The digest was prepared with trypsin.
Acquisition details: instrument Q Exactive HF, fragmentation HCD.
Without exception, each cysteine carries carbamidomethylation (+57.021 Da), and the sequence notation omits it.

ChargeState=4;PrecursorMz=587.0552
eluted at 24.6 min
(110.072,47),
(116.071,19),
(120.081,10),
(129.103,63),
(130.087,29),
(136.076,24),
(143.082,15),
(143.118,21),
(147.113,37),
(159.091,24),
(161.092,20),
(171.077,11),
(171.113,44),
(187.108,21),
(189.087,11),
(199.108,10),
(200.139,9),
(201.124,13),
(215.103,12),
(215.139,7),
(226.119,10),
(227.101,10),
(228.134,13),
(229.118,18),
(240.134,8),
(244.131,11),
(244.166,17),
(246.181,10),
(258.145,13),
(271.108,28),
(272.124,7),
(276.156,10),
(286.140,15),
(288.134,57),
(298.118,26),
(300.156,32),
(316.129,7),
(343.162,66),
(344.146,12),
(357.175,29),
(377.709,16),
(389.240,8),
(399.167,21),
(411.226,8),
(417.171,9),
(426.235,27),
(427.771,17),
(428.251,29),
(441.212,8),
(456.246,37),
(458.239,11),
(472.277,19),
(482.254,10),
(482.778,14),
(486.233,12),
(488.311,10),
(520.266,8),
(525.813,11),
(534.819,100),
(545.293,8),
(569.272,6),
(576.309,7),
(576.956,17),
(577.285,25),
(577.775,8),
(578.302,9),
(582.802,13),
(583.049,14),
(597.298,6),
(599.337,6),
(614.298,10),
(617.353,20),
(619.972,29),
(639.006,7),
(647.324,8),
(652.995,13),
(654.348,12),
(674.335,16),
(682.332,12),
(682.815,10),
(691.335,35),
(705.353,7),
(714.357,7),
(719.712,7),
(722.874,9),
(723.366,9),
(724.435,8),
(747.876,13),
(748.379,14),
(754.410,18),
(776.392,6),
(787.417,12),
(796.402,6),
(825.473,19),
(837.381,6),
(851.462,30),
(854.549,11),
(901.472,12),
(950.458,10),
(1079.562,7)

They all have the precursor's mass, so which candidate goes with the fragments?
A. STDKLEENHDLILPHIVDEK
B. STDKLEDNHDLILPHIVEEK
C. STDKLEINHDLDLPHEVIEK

The peptide is STDKLEINHDLDLPHEVIEK (C). Tally of matched b and y ions: 6 for A, 16 for B and 28 for C.

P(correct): 0.99
What each peak is: 147.11 [y1 +K] | 276.16 [y2 +E] | 389.24 [y3 +I] | 488.31 [y4 +V] | 617.35 [y5 +E] | 754.41 [y6 +H] | 377.71 [y6^2] | 851.46 [y7 +P] | 426.24 [y7^2] | 482.78 [y8^2 +L] | 1079.56 [y9 +D] | 654.35 [y11^2 +DL] | 722.87 [y12^2 +H] | 482.25 [y12^3] | 520.27 [y13^3 +N] | 719.71 [y18^3] | 189.09 [b2 +ST] | 545.29 [b5 +DKL] | 674.34 [b6 +E] | 787.42 [b7 +I] | 901.47 [b8 +N] | 577.29 [b10^2 +HD] | 691.34 [b12^2 +LD] | 747.88 [b13^2 +L] | 796.40 [b14^2 +P] | 576.96 [b15^3 +H] | 619.97 [b16^3 +E] | 653.00 [b17^3 +V] | 129.10 [y1-H2O] | 130.09 [y1-NH3] | 258.15 [y2-H2O] | 599.34 [y5-H2O] | 714.36 [y12-NH3^2] | 171.08 [b2-H2O] | 682.33 [b12-H2O^2] | 682.82 [b12-NH3^2] | 161.09 [a2] | 582.80 [precursor-NH3^4] | 344.15 [DLD internal] | 357.18 [EIN internal] | 110.07 [Imm-H] | 583.05 [precursor-NH3^4 13C] | 748.38 [b13^2 13C]